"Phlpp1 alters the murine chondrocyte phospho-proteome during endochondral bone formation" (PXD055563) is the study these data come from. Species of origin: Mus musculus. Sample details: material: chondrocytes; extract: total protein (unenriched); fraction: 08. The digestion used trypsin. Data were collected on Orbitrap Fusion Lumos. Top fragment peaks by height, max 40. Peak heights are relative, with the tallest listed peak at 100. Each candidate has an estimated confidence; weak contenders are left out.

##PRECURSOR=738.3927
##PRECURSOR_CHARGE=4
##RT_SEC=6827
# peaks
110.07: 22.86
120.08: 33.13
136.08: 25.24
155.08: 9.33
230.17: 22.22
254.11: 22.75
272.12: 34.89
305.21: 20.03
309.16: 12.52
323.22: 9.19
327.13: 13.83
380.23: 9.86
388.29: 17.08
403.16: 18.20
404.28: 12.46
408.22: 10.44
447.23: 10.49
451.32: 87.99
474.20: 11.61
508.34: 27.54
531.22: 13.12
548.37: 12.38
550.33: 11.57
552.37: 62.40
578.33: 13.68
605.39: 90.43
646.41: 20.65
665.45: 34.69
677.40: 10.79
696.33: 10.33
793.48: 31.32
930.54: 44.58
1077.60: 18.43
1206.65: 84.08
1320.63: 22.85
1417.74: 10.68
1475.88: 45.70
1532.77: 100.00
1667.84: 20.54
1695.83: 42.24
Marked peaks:
110.07 → immonium H
120.08 → immonium F
136.08 → immonium Y
305.21 → whole tag
327.13 → int(PND)
404.28 → b1
451.32 → y1
552.37 → y2
646.41 → b3
665.45 → y3
793.48 → b4
930.54 → b5
1077.60 → b6
1206.65 → b7
1417.74 → b9
1532.77 → b10
1667.84 → a11
1695.83 → b11
Candidates:
* [+304.2071]-VLEFHFEPNDYFTNEVLTK[+304.2071] 99%
Elemental formula: C126[13C]14H206N26[15N]4O39
Calculated monoisotopic mass: 2949.5410 Da
Explained intensity: 61%
Bonds covered: 12 of 18
Residues whose order the peaks leave open: L2-E3, P8-N9, F12-V16